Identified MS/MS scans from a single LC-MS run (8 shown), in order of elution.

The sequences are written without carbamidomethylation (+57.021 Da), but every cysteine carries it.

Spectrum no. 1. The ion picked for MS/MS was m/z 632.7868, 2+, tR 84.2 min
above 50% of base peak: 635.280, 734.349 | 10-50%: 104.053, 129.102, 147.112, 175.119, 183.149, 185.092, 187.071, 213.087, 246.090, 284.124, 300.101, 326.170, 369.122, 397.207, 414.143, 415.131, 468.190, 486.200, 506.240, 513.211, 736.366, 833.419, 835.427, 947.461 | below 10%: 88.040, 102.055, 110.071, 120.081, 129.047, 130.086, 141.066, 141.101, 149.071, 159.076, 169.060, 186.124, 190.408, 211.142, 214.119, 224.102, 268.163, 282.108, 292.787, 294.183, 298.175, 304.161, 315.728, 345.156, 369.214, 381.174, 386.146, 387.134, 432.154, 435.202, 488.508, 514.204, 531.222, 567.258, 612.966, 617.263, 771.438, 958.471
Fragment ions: 175.119 -> y1 +R, 304.161 -> y2 +E, 435.202 -> y3 +M, 506.240 -> y4 +A, 635.280 -> y5 +E, 734.349 -> y6 +V, 833.419 -> y7 +V, 947.461 -> y8 +N, 187.071 -> b2 +EG, 432.154 -> b4 +MN, 531.222 -> b5 +V, 169.060 -> b2-H2O, 300.101 -> b3-H2O, 414.143 -> b4-H2O, 415.131 -> b4-NH3, 513.211 -> b5-H2O, 102.055 -> a1, 159.076 -> a2, 186.124 -> int NV-CO, 214.119 -> int NV, 246.090 -> int MN, 104.053 -> immonium M
Match: EGMNVVEAMER - very high
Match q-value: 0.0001

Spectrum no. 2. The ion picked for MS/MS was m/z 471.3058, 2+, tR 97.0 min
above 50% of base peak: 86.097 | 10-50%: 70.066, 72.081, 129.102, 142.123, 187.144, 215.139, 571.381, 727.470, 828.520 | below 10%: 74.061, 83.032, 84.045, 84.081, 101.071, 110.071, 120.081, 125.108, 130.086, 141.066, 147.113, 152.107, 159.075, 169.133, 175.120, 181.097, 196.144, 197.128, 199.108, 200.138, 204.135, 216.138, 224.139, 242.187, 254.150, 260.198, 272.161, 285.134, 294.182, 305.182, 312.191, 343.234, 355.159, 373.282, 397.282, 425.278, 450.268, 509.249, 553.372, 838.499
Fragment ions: 147.113 -> y1 +K, 260.198 -> y2 +L, 373.282 -> y3 +L, 571.381 -> y5 +PT, 727.470 -> y7 +GV, 828.520 -> y8 +T, 215.139 -> b2 +LT, 272.161 -> b3 +G, 129.102 -> y1-H2O, 130.086 -> y1-NH3, 242.187 -> y2-H2O, 553.372 -> y5-H2O, 197.128 -> b2-H2O, 254.150 -> b3-H2O, 450.268 -> b5-H2O, 187.144 -> a2, 141.066 -> int TG-H2O, 159.075 -> int TG, 181.097 -> int PT-H2O, 199.108 -> int PT, 294.182 -> int PTL-H2O, 312.191 -> int PTL, 425.278 -> int PTLL, 70.066 -> immonium P, 72.081 -> immonium V, 74.061 -> immonium T, 84.081 -> immonium K-NH3, 86.097 -> immonium L/I
Match: LTGVPTLLK - very high
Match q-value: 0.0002

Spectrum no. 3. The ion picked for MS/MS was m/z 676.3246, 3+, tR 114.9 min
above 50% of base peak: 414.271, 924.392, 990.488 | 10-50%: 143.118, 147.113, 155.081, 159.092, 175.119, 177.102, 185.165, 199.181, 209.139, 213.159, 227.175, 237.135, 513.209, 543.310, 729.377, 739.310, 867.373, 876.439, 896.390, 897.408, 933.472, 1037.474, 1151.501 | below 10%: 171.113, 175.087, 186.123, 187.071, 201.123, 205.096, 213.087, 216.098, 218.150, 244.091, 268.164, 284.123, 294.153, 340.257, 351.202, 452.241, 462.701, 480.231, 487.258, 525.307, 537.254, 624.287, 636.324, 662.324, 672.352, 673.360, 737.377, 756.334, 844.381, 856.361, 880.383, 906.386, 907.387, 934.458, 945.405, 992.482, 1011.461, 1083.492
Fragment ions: 147.113 -> y1 +K, 414.271 -> y4 +PGI, 543.310 -> y5 +E, 672.352 -> y6 +E, 729.377 -> y7 +G, 876.439 -> y8 +F, 933.472 -> y9 +G, 990.488 -> y10 +G, 237.135 -> b2 +HV, 294.153 -> b3 +G, 480.231 -> b4 +W, 537.254 -> b5 +G, 624.287 -> b6 +S, 739.310 -> b7 +D, 867.373 -> b8 +Q, 924.392 -> b9 +G, 462.701 -> b9(2+), 1037.474 -> b10 +I, 1151.501 -> b12 +GG, 525.307 -> y5-H2O, 636.324 -> y13-NH3(2+), 906.386 -> b9-H2O, 209.139 -> a2, 452.241 -> a4, 143.118 -> int GI-CO, 155.081 -> int PG, 171.113 -> int GI, 177.102 -> int GF-CO, 187.071 -> int GE, 205.096 -> int GF, 216.098 -> int DQ-CO, 244.091 -> int DQ, 268.164 -> int PGI, 284.123 -> int EPG, 159.092 -> immonium W
Match: HVGWGSDQGIGGFGEEPGIK - very high
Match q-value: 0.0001

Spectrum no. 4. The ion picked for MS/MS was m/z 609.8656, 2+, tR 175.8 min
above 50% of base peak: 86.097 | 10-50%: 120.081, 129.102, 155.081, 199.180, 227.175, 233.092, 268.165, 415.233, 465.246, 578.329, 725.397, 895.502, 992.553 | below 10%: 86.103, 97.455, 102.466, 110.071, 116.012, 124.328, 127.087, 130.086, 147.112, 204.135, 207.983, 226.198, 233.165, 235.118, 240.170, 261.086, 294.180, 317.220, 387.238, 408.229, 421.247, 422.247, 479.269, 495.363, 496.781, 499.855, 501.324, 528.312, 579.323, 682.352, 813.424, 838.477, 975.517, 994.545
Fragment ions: 147.112 -> y1 +K, 294.180 -> y2 +F, 465.246 -> y4 +GN, 578.329 -> y5 +I, 725.397 -> y6 +F, 838.477 -> y7 +L, 895.502 -> y8 +G, 992.553 -> y9 +P, 496.781 -> y9(2+), 227.175 -> b2 +IL, 129.102 -> y1-H2O, 130.086 -> y1-NH3, 199.180 -> a2, 127.087 -> int PG-CO, 155.081 -> int PG, 268.165 -> int LPG, 415.233 -> int PGLF, 86.097 -> immonium L/I, 120.081 -> immonium F
Match: ILPGLFIGNFK - very high
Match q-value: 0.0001

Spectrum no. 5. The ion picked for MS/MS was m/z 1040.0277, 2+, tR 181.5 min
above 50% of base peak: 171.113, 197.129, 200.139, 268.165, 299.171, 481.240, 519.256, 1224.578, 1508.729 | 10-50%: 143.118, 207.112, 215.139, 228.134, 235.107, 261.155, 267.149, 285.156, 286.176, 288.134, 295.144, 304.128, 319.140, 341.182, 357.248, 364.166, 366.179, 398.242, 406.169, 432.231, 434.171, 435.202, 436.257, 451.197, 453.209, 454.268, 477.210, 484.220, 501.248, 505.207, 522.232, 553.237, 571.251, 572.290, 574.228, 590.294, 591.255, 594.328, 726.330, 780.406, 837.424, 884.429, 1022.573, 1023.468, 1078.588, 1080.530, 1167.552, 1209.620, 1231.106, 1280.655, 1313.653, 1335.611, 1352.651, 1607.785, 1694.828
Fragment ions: 261.155 -> y2 +NK, 481.240 -> y4 +GY, 594.328 -> y5 +L, 780.406 -> y6 +W, 837.424 -> y7 +G, 1080.530 -> y9 +GW, 1167.552 -> y10 +S, 1224.578 -> y11 +G, 1352.651 -> y12 +Q, 1508.729 -> y14 +GV, 1607.785 -> y15 +V, 1694.828 -> y16 +S, 215.139 -> b2 +LT, 286.176 -> b3 +A, 1335.611 -> y12-NH3, 197.129 -> b2-H2O, 268.165 -> b3-H2O, 454.268 -> b5-H2O, 285.156 -> int GVQ
Match: LTAVSVGVQGSGWGWLGYNK - high
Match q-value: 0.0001

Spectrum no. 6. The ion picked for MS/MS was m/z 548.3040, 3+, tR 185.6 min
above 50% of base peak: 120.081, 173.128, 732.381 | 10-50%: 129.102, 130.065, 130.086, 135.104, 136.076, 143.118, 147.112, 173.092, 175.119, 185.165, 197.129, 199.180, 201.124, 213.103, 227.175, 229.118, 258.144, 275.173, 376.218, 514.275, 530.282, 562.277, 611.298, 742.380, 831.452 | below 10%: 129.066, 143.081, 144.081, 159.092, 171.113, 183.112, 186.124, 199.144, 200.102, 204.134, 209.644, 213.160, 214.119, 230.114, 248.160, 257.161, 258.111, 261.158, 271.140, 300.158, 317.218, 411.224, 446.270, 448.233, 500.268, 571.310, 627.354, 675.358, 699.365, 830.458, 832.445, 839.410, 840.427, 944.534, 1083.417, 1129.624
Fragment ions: 175.119 -> y1 +R, 448.233 -> y3 +CL, 562.277 -> y4 +N, 675.358 -> y5 +L, 732.381 -> y6 +G, 831.452 -> y7 +V, 944.534 -> y8 +I, 201.124 -> b2 +SL, 500.268 -> b5 +LDA, 571.310 -> b6 +A, 699.365 -> b7 +Q, 183.112 -> b2-H2O, 411.224 -> b4-H2O, 173.128 -> a2, 271.140 -> int AAQ, 300.158 -> int LDA
Match: SLLDAAQIVGLNCLR - very high
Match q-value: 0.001

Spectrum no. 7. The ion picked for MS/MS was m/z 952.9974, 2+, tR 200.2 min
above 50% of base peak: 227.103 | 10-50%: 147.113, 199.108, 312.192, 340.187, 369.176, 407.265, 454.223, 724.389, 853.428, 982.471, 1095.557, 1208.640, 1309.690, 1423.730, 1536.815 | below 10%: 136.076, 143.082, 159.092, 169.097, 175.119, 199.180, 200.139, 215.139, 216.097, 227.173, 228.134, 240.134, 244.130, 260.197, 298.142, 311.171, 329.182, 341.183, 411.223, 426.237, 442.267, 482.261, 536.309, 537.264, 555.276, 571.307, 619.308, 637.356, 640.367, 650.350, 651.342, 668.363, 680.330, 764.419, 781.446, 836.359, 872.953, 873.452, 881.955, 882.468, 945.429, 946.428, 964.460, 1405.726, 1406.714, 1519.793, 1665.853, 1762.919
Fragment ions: 147.113 -> y1 +K, 260.197 -> y2 +I, 407.265 -> y3 +F, 536.309 -> y4 +E, 637.356 -> y5 +T, 724.389 -> y6 +S, 853.428 -> y7 +E, 982.471 -> y8 +E, 1095.557 -> y9 +I, 1208.640 -> y10 +L, 1309.690 -> y11 +T, 1423.730 -> y12 +N, 1536.815 -> y13 +I, 1665.853 -> y14 +E, 1762.919 -> y15 +P, 881.955 -> y15(2+), 143.082 -> b2 +AA, 240.134 -> b3 +P, 369.176 -> b4 +E, 482.261 -> b5 +I, 964.460 -> y8-H2O, 1405.726 -> y12-H2O, 1406.714 -> y12-NH3, 1519.793 -> y13-NH3, 872.953 -> y15-H2O(2+), 873.452 -> y15-NH3(2+), 680.330 -> b7-NH3, 341.183 -> a4, 169.097 -> int AP, 199.108 -> int PE-CO, 199.180 -> int LI-CO, 200.139 -> int IN-CO, 215.139 -> int TL, 216.097 -> int NT, 227.103 -> int PE, 227.173 -> int LI, 228.134 -> int IN, 298.142 -> int APE, 311.171 -> int INT-H2O, 329.182 -> int INT, 340.187 -> int PEI, 411.223 -> int APEI, 442.267 -> int INTL, 555.276 -> int PEINT, 668.363 -> int PEINTL
Match: AAPEINTLIEESTEFIK - very high
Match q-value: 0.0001

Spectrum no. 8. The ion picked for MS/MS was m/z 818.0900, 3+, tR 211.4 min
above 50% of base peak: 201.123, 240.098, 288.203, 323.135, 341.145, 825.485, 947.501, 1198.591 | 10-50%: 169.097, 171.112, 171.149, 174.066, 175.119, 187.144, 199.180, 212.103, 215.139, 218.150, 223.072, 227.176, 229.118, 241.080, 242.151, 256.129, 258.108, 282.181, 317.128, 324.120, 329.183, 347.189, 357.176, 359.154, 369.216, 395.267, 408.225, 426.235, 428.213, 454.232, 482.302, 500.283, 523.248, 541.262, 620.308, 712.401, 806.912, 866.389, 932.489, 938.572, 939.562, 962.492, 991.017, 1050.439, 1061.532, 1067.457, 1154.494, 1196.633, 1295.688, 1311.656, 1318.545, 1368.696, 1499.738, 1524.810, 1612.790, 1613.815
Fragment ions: 218.150 -> y2 +AK, 347.189 -> y3 +E, 620.308 -> y5 +CI, 932.489 -> y8 +IAQ, 1061.532 -> y9 +E, 1198.591 -> y10 +H, 1368.696 -> y12 +GL, 1499.738 -> y13 +M, 806.912 -> y14(2+) +L, 947.501 -> y17(2+) +PAI, 991.017 -> y18(2+) +S, 258.108 -> b2 +EQ, 359.154 -> b3 +T, 201.123 -> y2-NH3, 329.183 -> y3-H2O, 240.098 -> b2-H2O, 241.080 -> b2-NH3, 341.145 -> b3-H2O, 454.232 -> b4-H2O, 541.262 -> b5-H2O, 169.097 -> int PA, 171.112 -> int GL, 187.144 -> int TL-CO, 199.180 -> int IL-CO, 215.139 -> int TL, 227.176 -> int IL, 256.129 -> int SPA, 282.181 -> int PAI, 369.216 -> int LSPA, 395.267 -> int PAIL
Match: EQTLSPAILMGLHEIAQCIEAK - very high
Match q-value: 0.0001

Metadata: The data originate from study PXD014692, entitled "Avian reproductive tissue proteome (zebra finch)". The sample analysed here came from Taeniopygia guttata. Digestion was done with trypsin. Data were collected with HCD fragmentation on Q Exactive.